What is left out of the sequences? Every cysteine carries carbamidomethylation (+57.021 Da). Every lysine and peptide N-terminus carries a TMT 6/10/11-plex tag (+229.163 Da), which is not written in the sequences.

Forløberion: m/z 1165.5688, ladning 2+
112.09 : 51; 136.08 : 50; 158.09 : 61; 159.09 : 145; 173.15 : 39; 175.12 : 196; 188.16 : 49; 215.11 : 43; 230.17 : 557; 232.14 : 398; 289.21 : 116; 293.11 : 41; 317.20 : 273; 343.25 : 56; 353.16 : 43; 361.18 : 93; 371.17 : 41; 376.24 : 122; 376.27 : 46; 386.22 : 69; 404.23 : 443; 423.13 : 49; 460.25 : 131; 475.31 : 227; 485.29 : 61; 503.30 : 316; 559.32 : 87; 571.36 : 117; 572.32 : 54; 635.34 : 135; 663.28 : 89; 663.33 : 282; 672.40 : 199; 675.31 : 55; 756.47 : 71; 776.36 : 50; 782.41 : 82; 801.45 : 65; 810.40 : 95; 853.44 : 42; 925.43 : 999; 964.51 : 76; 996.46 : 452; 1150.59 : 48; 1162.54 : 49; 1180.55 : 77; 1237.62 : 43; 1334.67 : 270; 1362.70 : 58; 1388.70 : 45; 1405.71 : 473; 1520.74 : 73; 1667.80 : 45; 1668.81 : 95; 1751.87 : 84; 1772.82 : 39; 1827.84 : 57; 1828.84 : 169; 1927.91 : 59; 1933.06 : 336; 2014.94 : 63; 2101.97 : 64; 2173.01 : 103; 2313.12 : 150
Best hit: SSVCFDAPSWYELVVEGR - very strong
PTMs: only the fixed ones
Elemental formula: C102[13C]4H157N24[15N]O32S
Theoretical neutral mass: 2329.1252 Da
Precursor error: -0.9 ppm
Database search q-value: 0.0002
Measured neutral mass: 2329.123 Da
Fragment ions:
112.09 : 51 = immonium R-17; 136.08 : 50 = immonium Y; 158.09 : 61 = y1-17; 159.09 : 145 = immonium W; 173.15 : 39 = unassigned; 175.12 : 196 = y1; 188.16 : 49 = unassigned; 215.11 : 43 = y2-17; 230.17 : 557 = tag ion; 232.14 : 398 = y2; 289.21 : 116 = a1; 293.11 : 41 = internal YE; 317.20 : 273 = b1; 343.25 : 56 = unassigned; 353.16 : 43 = internal PSW-18; 361.18 : 93 = y3; 371.17 : 41 = internal PSW; 376.24 : 122 = a2; 376.27 : 46 = unassigned; 386.22 : 69 = b2-18; 404.23 : 443 = b2; 423.13 : 49 = internal CFD; 460.25 : 131 = y4; 475.31 : 227 = a3; 485.29 : 61 = b3-18; 503.30 : 316 = b3; 559.32 : 87 = y5; 571.36 : 117 = unassigned; 572.32 : 54 = unassigned; 635.34 : 135 = a4; 663.28 : 89 = internal PSWYE; 663.33 : 282 = b4; 672.40 : 199 = y6; 675.31 : 55 = unassigned; 756.47 : 71 = unassigned; 776.36 : 50 = internal PSWYEL; 782.41 : 82 = a5; 801.45 : 65 = y7; 810.40 : 95 = b5; 853.44 : 42 = unassigned; 925.43 : 999 = b6; 964.51 : 76 = y8; 996.46 : 452 = b7; 1150.59 : 48 = y9; 1162.54 : 49 = b9-18; 1180.55 : 77 = b9; 1237.62 : 43 = y10; 1334.67 : 270 = y11; 1362.70 : 58 = unassigned; 1388.70 : 45 = unassigned; 1405.71 : 473 = y12; 1520.74 : 73 = y13; 1667.80 : 45 = y14; 1668.81 : 95 = unassigned; 1751.87 : 84 = unassigned; 1772.82 : 39 = unassigned; 1827.84 : 57 = y15; 1828.84 : 169 = unassigned; 1927.91 : 59 = unassigned; 1933.06 : 336 = unassigned; 2014.94 : 63 = unassigned; 2101.97 : 64 = unassigned; 2173.01 : 103 = unassigned; 2313.12 : 150 = unassigned

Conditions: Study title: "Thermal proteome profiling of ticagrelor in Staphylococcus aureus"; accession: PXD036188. The origin of the sample is Staphylococcus aureus. The sample: tmt mix: ticagrelor doses and temperatures (2D thermal proteome profiling). Protease used: trypsin. What were the spectra measured on? Q Exactive.